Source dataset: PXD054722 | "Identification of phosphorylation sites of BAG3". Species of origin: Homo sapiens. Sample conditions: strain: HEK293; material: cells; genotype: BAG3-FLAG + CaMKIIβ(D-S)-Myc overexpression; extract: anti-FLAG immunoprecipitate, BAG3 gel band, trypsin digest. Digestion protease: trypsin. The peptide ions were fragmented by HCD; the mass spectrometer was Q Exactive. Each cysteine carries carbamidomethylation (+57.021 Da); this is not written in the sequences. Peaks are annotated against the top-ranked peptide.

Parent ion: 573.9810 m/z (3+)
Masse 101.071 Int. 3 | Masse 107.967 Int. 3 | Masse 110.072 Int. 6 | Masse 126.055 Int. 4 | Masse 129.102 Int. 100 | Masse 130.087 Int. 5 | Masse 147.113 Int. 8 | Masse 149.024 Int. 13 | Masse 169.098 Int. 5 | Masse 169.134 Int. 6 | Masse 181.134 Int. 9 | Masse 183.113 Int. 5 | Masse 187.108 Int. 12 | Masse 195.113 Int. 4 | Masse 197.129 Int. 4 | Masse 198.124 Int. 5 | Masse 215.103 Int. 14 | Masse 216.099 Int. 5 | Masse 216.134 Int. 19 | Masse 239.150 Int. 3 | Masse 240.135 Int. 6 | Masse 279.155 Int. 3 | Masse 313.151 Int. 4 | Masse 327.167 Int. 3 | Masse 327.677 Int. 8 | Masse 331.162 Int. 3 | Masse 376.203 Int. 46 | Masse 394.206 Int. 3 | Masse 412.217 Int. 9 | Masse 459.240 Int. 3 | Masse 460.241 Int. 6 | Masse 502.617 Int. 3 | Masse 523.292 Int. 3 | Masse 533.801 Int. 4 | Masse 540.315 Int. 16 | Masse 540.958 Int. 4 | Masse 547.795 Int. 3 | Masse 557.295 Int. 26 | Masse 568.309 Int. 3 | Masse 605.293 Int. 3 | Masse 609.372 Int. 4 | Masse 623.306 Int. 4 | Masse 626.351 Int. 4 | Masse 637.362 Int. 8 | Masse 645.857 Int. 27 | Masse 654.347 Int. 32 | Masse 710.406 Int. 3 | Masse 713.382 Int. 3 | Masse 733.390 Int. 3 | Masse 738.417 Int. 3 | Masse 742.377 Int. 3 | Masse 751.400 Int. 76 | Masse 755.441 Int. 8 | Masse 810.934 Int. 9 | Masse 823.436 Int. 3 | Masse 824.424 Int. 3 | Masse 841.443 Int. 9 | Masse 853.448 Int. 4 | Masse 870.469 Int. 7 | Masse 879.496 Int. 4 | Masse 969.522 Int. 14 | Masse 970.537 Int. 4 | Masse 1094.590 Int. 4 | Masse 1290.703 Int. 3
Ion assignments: {"147.113": "y1", "460.241": "y4", "557.295": "y5", "654.347": "y6", "327.677": "y6(2+)", "751.400": "y7", "376.203": "y7(2+)", "879.496": "y8", "1094.590": "y10", "547.795": "y10(2+)", "1290.703": "y12", "645.857": "y12(2+)", "502.617": "y14(3+)", "810.934": "y15(2+)", "540.958": "y15(3+)", "215.103": "b2", "626.351": "b6", "713.382": "b7", "841.443": "b8", "533.801": "b10(2+)", "129.102": "y1-H2O", "130.087": "y1-NH3", "733.390": "y7-H2O", "412.217": "b4-H2O", "823.436": "b8-H2O", "187.108": "a2", "568.309": "precursor-NH3(3+)", "169.134": "internal-PV-CO", "195.113": "internal-PP", "197.129": "internal-PV", "198.124": "internal-SK-H2O", "216.099": "internal-SQ", "216.134": "internal-SK", "313.151": "internal-DSK-H2O", "331.162": "internal-DSK", "540.315": "internal-PVSQK", "605.293": "internal-PPPPSE", "101.071": "imm(Q)"}
ID: VDSKPVSQKPPPPSEK
Probability correct: 99%
Mods: none
Calculated mass: 1718.9203 Da
Mass error: +0.5 ppm
Explained intensity: 79%
Bonds covered: 11 of 15
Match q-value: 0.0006
Source protein: BAG family molecular chaperone regulator 3 (BAG3, O95817)
Residues: 346-361